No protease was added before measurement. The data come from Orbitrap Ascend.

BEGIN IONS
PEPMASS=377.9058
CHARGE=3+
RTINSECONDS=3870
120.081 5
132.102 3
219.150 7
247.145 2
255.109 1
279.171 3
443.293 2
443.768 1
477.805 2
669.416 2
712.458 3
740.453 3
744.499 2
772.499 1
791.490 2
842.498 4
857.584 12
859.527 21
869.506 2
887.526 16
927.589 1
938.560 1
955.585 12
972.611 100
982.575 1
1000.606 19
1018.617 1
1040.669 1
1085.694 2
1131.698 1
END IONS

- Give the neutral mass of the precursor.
  Evaluating 3 × (m/z − 1.00728) gives 1130.696 Da.

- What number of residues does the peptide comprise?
  Residue count: 9.

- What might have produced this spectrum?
  DRIKRAFLI [99%]

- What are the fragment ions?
  120.081 = imm(F), 132.102 = y1, 255.109 = b2-NH3, 669.416 = b5, 712.458 = a6, 740.453 = b6, 859.527 = a7, 869.506 = b7-H2O, 887.526 = b7, 972.611 = a8, 1000.606 = b8, 1131.698 = p

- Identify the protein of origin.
  Large ribosomal subunit protein eL34 (RPL34, P49207), residues 89 to 97.

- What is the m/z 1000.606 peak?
  What appears at m/z 1000.606 is b8, namely the first 8 residues (DRIKRAFL), charge 1+.